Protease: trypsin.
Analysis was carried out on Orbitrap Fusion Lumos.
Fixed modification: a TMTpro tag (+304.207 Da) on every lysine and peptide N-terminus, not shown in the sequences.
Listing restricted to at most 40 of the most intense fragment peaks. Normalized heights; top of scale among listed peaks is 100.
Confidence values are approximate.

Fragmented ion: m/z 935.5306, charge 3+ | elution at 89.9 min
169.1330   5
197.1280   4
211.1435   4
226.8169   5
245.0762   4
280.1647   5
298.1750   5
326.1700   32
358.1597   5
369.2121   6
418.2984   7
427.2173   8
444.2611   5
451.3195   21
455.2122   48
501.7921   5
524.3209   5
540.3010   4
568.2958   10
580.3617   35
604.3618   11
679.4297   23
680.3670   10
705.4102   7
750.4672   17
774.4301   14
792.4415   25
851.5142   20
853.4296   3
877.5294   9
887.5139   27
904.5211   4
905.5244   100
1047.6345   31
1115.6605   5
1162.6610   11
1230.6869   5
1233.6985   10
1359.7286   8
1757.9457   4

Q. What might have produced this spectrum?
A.
1. IADTSLPLDELVADPVTAVEK - 0.99

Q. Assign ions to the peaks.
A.
169.1330: internal PV-CO
197.1280: internal PV
211.1435: internal LP
245.0762: internal DE
280.1647: internal SLP-H2O
298.1750: internal SLP
326.1700: internal PLD
358.1597: internal LDE
369.2121: internal PVTA
418.2984: b(1)
451.3195: y(1)
455.2122: internal PLDE
524.3209: y(7)++
568.2958: internal PLDEL
580.3617: y(2)
604.3618: b(3)
679.4297: y(3)
705.4102: b(4)
750.4672: y(4)
774.4301: b(5)-H2O
792.4415: b(5)
851.5142: y(5)
877.5294: a(6)
887.5139: b(6)-H2O
905.5244: b(6)
1047.6345: y(7)
1115.6605: b(8)
1162.6610: y(8)
1230.6869: b(9)
1233.6985: y(9)
1359.7286: b(10)
1757.9457: b(14)